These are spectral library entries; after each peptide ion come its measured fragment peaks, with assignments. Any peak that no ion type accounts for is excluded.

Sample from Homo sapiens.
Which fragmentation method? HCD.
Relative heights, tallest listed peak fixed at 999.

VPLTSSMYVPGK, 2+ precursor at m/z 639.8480
129.104 81 y1-H2O
130.087 35 y1-NH3
136.077 64 Imm-Y
147.114 93 y1
155.083 23 internal PG
169.135 142 a2
183.151 208 internal PL-CO
186.125 32 y2-H2O
187.146 22 internal LT-CO
197.130 178 b2
204.136 140 y2
211.146 147 internal PL
215.141 26 internal LT
283.180 65 y3-H2O
294.183 46 internal PLT-H2O
301.190 999 y3
310.215 30 b3
312.195 93 internal PLT
382.148 13 internal SMY
399.229 22 internal PLTS
400.260 67 y4
411.263 28 b4
469.179 30 internal SSMY
481.219 13 internal SMYV
486.261 13 internal PLTSS
563.325 35 y5
581.306 107 y11-H2O 2+
590.312 177 y11 2+
694.364 26 y6
716.368 36 b7
764.373 21 y7-NH3
861.421 66 b8-H2O
868.431 118 y8
879.436 109 b8
969.481 227 y9
978.506 19 b9
1082.567 110 y10
1179.615 25 y11
Match probability: 0.99